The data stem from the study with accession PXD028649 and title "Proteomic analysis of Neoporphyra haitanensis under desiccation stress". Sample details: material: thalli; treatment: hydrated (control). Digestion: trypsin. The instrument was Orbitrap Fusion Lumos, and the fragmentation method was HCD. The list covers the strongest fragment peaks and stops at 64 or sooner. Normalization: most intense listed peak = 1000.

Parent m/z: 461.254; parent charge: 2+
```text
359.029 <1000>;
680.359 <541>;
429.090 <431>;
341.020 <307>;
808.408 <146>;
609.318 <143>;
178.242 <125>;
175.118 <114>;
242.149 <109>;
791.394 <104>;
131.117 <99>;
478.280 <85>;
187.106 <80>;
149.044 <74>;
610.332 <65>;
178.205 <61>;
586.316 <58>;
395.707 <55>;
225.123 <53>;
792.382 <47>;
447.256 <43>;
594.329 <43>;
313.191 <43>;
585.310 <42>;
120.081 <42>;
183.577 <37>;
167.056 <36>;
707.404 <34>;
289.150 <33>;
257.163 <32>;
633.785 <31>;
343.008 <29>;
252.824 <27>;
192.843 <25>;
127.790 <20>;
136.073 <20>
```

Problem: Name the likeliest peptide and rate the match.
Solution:
#1 IQAMGFVR: 99%

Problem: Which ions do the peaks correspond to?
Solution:
175.12 → y1
478.28 → y4
609.32 → y5
680.36 → y6
808.41 → y7
242.15 → b2
313.19 → b3
257.16 → y2-NH3
791.39 → y7-NH3
225.12 → b2-NH3
120.08 → imm F

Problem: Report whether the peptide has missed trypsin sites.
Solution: No missed sites.

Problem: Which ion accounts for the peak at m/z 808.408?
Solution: It is y7 at m/z 808.408: the last 7 residues (QAMGFVR), charge 1+.

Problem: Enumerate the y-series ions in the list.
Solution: y1, y4, y5, y6 and y7.